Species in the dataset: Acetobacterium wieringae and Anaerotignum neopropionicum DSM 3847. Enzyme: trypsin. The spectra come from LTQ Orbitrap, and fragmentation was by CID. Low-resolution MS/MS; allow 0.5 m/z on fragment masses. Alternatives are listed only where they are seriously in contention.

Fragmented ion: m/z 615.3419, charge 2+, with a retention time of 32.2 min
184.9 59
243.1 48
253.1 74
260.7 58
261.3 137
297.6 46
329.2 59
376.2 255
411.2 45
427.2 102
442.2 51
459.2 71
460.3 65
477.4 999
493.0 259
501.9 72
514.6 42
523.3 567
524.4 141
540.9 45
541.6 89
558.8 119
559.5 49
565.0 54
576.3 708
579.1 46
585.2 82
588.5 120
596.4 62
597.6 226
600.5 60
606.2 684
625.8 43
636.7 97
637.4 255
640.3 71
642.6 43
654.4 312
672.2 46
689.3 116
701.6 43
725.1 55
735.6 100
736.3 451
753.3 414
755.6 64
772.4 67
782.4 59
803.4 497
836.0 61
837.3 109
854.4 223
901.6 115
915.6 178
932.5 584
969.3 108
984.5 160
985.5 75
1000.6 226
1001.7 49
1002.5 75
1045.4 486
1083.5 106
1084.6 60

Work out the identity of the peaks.
y2 +NK 261.3, y3 +D 376.2, y4 +T 477.4, y5 +V 576.3, y6 +I 689.3, y7 +N 803.4, y8 +E 932.5, y9 +L 1045.4, b4 427.2, b6 +NI 654.4, b7 +V 753.3, b8 +T 854.4, b9 +D 969.3, b10 +N 1083.5, y2-H2O 243.1, y4-H2O 459.2, b6-NH3 637.4, b7-H2O 735.6, b8-NH3 837.3, y9²⁺ or b5-H2O 523.3, parent-H2O²⁺ 606.2, b10 M+1 1084.6

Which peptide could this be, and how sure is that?
  ALLENIVTDNK 0.99

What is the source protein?
Bifunctional purine biosynthesis protein PurH (purH, A0A136WCX4, Anaerotignum neopropionicum), residues 200 to 210.

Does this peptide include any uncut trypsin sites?
No.

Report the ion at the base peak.
Peak at m/z 477.4, assigned y4: the last 4 residues (TDNK), charge 1+.